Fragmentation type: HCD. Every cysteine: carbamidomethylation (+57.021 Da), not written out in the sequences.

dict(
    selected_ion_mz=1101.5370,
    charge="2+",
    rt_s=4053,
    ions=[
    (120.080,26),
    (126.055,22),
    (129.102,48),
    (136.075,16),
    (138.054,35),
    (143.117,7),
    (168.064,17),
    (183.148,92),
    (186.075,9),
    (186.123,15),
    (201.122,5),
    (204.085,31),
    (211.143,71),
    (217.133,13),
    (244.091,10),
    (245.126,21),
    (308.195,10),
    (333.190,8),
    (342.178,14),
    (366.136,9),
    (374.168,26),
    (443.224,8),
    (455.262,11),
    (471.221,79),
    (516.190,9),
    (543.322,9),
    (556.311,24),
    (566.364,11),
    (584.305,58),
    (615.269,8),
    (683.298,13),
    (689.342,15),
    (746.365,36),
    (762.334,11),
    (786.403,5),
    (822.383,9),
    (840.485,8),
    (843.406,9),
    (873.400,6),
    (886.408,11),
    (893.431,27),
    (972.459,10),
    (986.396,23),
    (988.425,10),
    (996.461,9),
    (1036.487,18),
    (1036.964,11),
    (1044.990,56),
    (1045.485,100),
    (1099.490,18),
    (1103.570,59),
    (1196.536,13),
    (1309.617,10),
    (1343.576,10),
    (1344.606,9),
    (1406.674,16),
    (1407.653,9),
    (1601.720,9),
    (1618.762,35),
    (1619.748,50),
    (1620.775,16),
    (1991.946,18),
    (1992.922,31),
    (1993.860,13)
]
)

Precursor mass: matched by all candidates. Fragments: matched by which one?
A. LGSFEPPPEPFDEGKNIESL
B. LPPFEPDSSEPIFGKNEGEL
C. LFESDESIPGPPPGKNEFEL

LPPFEPDSSEPIFGKNEGEL, labeled B.

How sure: near certain
What each peak is: 689.342 is y6+, 746.365 is y7+, 893.431 is y8+, 1103.570 is y10+, 1406.674 is y13+, 1618.762 is y15+, 996.461 is y18++, 1044.990 is y19++, 211.143 is b2+, 308.195 is b3+, 455.262 is b4+, 584.305 is b5+, 1099.490 is b10+, 1196.536 is b11+, 1309.617 is b12+, 1601.720 is y15-NH3+, 183.148 is a2+, 556.311 is a5+, 186.123 is internal GK, 217.133 is internal PF-CO, 244.091 is internal NE, 245.126 is internal PF, 333.190 is internal FGK, 342.178 is internal PPF, 374.168 is internal PFE, 471.221 is internal PPFE, 516.190 is internal PDSSE, 543.322 is internal PIFGK, 683.298 is internal PPFEPD, 120.080 is Imm-F, 1045.485 is y19++ 13C